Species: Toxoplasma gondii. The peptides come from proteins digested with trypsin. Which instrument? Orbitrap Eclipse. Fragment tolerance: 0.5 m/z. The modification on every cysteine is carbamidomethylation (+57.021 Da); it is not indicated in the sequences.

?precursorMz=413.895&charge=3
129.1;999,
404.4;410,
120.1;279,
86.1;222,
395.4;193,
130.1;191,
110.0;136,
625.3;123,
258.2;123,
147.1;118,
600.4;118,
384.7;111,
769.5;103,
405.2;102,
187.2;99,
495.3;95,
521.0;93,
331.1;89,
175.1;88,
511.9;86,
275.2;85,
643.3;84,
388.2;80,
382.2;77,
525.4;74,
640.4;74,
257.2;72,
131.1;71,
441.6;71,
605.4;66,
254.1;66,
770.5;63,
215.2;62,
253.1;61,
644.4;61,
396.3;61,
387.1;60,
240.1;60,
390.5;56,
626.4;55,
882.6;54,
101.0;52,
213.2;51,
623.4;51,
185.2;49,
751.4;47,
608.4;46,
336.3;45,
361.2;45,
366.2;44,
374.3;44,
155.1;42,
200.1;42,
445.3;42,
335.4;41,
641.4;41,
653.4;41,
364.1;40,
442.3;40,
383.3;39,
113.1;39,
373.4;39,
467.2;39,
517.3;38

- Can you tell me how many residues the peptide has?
  Number of residues: 11.

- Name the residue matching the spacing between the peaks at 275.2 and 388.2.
  The spacing of 113.0 matches leucine or isoleucine (L/I), whose residue mass is 113.1.

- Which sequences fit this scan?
  AKGTLEDHIQK [0.99]

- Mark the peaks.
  {"y1": 147.1, "y2": 275.2, "y3": 388.2, "y4": 525.4, "y5": 640.4, "y6": 769.5, "y7": 882.6, "y9^2": 521.0, "b2": 200.1, "b6": 600.4, "y2-NH3": 258.2, "y9-H2O^2": 511.9, "b3^2 or y1-H2O": 129.1, "immonium L/I": 86.1, "immonium H": 110.0, "y5 13C": 641.4, "y6 13C": 770.5}

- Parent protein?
  Uncharacterized protein (TGME49_293540, A0A125YQW3), residues 404 to 414.

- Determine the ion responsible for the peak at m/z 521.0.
  m/z 521.0, ion y9^2, the last 9 residues (GTLEDHIQK), charge 2+.